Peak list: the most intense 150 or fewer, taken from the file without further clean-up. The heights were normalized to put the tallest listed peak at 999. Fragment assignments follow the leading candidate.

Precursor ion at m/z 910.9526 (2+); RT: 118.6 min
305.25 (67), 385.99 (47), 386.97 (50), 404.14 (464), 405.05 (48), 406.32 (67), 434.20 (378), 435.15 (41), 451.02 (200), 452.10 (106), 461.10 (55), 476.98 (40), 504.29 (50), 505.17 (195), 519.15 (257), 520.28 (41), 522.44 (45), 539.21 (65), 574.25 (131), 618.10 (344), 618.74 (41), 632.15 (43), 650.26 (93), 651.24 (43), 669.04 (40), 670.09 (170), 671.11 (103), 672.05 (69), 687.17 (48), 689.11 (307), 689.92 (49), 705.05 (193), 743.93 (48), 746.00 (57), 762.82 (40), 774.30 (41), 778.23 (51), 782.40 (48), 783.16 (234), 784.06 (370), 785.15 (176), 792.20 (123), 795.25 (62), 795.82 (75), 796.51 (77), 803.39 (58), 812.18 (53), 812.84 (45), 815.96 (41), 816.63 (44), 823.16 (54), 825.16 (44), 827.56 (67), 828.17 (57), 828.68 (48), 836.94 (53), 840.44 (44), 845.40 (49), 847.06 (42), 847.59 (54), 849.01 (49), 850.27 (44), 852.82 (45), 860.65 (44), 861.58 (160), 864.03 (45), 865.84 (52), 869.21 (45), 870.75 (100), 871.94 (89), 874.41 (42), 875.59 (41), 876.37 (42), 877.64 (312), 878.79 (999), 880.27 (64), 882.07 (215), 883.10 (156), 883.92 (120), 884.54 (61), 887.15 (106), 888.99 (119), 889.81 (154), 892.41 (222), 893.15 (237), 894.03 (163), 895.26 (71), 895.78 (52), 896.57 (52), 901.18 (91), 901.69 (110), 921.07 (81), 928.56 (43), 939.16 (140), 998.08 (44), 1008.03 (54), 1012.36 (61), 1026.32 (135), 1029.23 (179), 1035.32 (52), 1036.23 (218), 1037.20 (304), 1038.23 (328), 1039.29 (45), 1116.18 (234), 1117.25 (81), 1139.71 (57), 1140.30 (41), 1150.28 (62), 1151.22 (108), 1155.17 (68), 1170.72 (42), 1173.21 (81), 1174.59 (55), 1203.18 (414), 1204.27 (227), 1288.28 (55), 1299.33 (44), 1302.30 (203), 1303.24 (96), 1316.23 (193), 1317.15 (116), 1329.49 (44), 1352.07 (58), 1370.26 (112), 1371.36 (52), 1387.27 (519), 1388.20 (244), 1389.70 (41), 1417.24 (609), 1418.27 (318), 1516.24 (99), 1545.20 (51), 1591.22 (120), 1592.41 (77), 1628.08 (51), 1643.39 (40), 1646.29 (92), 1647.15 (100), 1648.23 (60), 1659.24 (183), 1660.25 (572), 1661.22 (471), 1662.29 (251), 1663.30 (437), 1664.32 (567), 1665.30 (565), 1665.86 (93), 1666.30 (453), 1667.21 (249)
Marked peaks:
1417.24	b10
1387.27	y12
404.14	y3
1203.18	y10
434.20	b1
618.10	b3
1418.27	b10 isotope
519.15	y4
1388.20	y12 isotope
1116.18	y9
1204.27	y10 isotope
882.07	y7
1302.30	b9
505.17	b2
705.05	b4
1316.23	y11
1029.23	y8
883.10	y7 isotope
939.16	b6
1026.32	b7
792.20	b5
1317.15	y11 isotope
901.69	prec-H2O++
1303.24	b9 isotope
1173.21	b8
1117.25	y9 isotope
795.25	y6
386.97	y3-NH3
687.17	b4-H2O
405.05	y3 isotope
385.99	y3-H2O
1299.33	y11-NH3
435.15	b1 isotope
774.30	b5-H2O
520.28	y4 isotope
476.98	a2
Matches:
1) (+304.21)-EALSSFSFEDQTR: confident, 99%
Mods: a TMTpro tag on the N-terminus | Molecular formula: C73[13C]7H122N18[15N]2O28 | Cleavages seen: 10 of 12 | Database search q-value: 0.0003 | Neutral mass: 1819.891 Da | Residues whose order the peaks leave open: Q11-R13

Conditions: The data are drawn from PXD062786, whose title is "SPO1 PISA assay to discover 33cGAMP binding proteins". The sample analysed here came from Bacillus phage SPO1. The sample: material: phage-infected cell lysate; extract: soluble protein after heat treatment (PISA); multiplexed conditions: buffer control, 3′3′-cGAMP 200 µM, 3′3′-cGG 200 µM; heat gradient 48–58 °C. Proteins were cut into peptides with trypsin. These are CID spectra acquired on Orbitrap Eclipse. Low-resolution MS/MS; allow 0.5 m/z on fragment masses.